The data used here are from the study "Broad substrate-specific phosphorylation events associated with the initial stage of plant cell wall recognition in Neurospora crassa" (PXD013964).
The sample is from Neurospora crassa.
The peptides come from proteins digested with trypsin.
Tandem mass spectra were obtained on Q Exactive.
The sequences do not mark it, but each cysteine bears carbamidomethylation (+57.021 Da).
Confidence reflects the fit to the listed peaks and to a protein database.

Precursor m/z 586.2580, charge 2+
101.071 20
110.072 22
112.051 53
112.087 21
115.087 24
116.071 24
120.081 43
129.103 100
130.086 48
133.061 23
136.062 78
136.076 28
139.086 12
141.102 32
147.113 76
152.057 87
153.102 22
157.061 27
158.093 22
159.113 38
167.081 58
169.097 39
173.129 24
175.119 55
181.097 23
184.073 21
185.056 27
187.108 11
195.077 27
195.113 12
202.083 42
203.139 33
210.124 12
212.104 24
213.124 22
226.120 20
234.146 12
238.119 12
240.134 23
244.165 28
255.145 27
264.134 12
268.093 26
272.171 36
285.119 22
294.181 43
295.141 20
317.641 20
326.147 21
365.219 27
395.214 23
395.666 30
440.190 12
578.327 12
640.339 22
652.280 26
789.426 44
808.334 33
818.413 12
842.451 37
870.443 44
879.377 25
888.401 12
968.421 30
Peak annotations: 120.081 = immonium F | 129.103 = y1-H2O | 130.086 = y1-NH3 | 147.113 = y1 | 184.073 = b2-H2O | 185.056 = b2-NH3 | 202.083 = b2 | 285.119 = b3-H3PO4 | 294.181 = y2 | 326.147 = int(PNN) | 365.219 = y3 | 395.214 = y7^2 | 578.327 = y5 | 789.426 = y7
Assignment: SNT[Phospho]PNNVAFK
Match confidence: confident, 98%
Modifications: phosphorylation on T3 | Precursor error: -4.8 ppm | Explained intensity: 28% | Backbone bonds with an ion: 6 of 9 | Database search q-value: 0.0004 | Source protein: Mitochondrial outer membrane protein porin (B7H23.070, P07144) | Observed mass: 1170.501 Da